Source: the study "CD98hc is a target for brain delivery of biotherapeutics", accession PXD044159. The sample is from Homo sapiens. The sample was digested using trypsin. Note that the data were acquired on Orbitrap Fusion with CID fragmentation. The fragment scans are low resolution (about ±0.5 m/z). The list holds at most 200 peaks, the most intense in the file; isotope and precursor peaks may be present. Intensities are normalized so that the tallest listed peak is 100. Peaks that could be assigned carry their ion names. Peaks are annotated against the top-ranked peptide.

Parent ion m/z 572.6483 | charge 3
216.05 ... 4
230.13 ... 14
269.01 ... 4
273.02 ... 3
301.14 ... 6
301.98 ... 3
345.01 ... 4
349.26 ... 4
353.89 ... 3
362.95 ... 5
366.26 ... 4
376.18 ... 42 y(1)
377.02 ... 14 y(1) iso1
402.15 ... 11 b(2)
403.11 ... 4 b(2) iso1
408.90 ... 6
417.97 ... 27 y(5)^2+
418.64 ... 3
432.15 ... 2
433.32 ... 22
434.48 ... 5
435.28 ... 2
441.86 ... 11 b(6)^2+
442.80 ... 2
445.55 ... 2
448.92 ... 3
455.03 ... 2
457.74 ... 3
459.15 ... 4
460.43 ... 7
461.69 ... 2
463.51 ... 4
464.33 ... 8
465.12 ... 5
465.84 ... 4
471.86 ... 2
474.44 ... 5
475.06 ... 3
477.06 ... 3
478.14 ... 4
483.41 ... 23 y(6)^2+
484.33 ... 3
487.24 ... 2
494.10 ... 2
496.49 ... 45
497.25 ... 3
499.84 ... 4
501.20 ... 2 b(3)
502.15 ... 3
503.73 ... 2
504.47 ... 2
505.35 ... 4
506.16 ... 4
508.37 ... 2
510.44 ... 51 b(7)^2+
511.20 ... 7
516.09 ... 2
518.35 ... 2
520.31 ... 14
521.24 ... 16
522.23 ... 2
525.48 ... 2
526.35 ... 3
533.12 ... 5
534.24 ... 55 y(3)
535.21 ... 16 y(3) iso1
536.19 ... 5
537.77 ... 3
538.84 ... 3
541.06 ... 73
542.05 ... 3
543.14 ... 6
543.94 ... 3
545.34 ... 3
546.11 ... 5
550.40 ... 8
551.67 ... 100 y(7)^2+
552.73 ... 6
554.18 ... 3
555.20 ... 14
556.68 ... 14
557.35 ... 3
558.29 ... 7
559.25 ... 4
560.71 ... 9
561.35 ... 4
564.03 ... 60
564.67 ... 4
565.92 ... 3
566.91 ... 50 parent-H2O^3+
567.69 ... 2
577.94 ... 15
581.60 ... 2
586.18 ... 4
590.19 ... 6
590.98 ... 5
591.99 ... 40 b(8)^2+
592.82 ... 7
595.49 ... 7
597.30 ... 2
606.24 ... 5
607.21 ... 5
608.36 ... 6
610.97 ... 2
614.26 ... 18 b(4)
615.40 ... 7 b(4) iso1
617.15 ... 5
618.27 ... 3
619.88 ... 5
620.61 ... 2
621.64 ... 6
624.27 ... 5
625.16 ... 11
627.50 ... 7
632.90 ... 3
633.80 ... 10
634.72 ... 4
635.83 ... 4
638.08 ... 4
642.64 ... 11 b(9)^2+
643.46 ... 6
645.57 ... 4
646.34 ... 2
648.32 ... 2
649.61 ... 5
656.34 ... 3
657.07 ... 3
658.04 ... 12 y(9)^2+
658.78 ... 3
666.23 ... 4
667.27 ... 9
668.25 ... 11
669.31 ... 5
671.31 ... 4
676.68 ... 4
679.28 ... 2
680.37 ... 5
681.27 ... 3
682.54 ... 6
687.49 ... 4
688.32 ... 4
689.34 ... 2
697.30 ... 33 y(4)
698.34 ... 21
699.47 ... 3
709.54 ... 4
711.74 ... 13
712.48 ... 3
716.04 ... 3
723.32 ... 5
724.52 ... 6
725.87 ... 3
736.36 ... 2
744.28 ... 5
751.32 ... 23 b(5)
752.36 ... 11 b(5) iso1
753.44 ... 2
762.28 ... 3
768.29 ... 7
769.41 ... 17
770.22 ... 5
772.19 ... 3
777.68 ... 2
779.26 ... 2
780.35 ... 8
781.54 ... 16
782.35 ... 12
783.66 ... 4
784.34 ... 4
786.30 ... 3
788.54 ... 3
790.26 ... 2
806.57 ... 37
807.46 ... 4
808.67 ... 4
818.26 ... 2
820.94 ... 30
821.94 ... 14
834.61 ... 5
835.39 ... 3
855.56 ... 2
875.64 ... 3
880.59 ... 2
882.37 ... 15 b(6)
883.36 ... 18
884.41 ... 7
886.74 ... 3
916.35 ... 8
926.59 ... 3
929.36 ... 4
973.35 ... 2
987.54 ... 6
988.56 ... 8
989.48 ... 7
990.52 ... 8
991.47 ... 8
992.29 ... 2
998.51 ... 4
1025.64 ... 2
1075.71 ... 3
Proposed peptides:
  (tmt)-GDVLHMHYTGK(tmt) [99%]
Elemental formula: C71[13C]8H124N18[15N]2O20S; Mass error: +0.0 ppm; Cleavages seen: 9 of 10; Species: Homo sapiens; Precursor neutral mass: 1714.923 Da; Residues the ladder does not order: G1-D2